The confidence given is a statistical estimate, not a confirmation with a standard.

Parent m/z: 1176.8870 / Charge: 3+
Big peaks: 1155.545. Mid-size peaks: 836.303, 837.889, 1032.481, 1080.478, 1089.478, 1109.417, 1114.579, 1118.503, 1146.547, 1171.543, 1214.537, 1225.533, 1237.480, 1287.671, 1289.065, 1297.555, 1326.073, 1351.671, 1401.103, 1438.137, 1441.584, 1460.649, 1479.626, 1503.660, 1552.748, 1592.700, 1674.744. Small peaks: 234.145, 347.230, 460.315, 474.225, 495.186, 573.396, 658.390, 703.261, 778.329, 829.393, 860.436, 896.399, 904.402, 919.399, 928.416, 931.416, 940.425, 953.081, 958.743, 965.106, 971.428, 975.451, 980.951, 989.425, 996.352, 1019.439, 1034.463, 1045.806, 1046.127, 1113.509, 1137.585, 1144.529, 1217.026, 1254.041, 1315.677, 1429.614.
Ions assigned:
mz,ion
234.145,y2 +SK
347.230,y3 +I
460.315,y4 +L
573.396,y5 +L
1351.671,y15
474.225,b4
836.303,b7 +SC(cam)D
996.352,b8 +C(cam)
1109.417,b9 +L
1237.480,b10 +Q
1441.584,b12 +GF
989.425,b16++
1089.478,b18++ +SL
1225.533,b22++
1254.041,b23++ +G
1297.555,b24++ +S
1326.073,b25++ +G
1137.585,y23-H2O++
703.261,b6-H2O
1080.478,b18-H2O++
1217.026,b22-NH3++
1289.065,b24-NH3++
1155.545,precursor-CH4SO+++
ID: KESESC(cam)DC(cam)LQGFQLTH(cam)SLGGGTGSGM(ox)GTLLISK, 0.70
Precursor neutral mass: 3527.639 Da

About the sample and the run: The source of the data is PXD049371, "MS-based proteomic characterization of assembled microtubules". Source species: Bos taurus. Conditions of this sample: material: purified brain tubulin; treatment: none (purified tubulin). The sample was digested using trypsin. Run on Q Exactive HF.